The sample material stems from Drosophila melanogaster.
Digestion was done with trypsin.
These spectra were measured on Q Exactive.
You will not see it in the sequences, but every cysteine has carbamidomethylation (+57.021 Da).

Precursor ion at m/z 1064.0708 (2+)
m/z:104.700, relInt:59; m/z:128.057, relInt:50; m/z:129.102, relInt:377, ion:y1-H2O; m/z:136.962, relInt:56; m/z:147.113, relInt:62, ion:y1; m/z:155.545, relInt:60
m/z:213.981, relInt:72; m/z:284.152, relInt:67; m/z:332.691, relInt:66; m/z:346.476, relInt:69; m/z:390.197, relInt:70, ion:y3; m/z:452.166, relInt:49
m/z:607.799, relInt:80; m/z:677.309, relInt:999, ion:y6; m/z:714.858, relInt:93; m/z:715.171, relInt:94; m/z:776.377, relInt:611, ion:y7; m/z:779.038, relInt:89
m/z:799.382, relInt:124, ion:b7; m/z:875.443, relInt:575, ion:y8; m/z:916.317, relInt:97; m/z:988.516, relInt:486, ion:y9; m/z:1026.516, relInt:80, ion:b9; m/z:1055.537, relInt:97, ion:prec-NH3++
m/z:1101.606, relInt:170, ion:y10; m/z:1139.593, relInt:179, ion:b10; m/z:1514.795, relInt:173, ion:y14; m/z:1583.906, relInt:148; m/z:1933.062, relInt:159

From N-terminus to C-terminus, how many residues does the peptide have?
It contains 19 residues.

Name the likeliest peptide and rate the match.
1) IKNQEADNLIIVVGTENEK (confidence 99%)

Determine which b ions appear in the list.
b7, b9 and b10.

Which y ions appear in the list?
y1, y3, y6, y7, y8, y9, y10 and y14.

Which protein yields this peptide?
Male fertility factor kl5 (kl-5, Q5LJN5), residues 3171 to 3189.

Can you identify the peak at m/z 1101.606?
Peak m/z 1101.606 -> y10: the last 10 residues (IIVVGTENEK), charge 1+.